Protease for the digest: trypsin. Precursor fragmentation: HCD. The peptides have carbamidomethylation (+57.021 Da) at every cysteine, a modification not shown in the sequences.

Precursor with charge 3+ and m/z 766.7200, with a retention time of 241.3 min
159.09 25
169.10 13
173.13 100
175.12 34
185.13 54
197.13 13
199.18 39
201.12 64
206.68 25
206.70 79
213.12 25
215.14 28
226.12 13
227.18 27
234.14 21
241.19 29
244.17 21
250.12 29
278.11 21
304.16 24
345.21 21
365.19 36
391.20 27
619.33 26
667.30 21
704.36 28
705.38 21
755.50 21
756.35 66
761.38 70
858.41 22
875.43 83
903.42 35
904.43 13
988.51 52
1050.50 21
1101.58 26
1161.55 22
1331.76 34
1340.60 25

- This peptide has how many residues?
  Its length is 21 residues.

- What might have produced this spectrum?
  [+42.0106]-AVANETGAFFFLINGPEIMSK
Conf.: 0.99
Not ruled out: nothing close

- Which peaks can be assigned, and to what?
  234.14 = y2 +SK, 365.19 = y3 +M, 304.16 = y5^2+ +EI, 704.36 = y6 +P, 761.38 = y7 +G, 875.43 = y8 +N, 988.51 = y9 +I, 1101.58 = y10 +L, 213.12 = b2 +[+42.0106]-AV, 756.35 = b8, 903.42 = b9 +F, 1050.50 = b10 +F, 858.41 = y8-NH3, 667.30 = b7-H2O, 185.13 = a2, 199.18 = internal-LI-CO, 227.18 = internal-LI

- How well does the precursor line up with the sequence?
  The calculated value is m/z 766.7207, and the resulting error is -0.9 ppm.

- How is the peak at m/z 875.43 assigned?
  Ion: y8. m/z: 875.43. Corresponds to the last 8 residues (NGPEIMSK), charge 1+.

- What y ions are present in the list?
  y2, y3, y5, y6, y7, y8, y9 and y10.

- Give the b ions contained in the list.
  b2, b8, b9 and b10.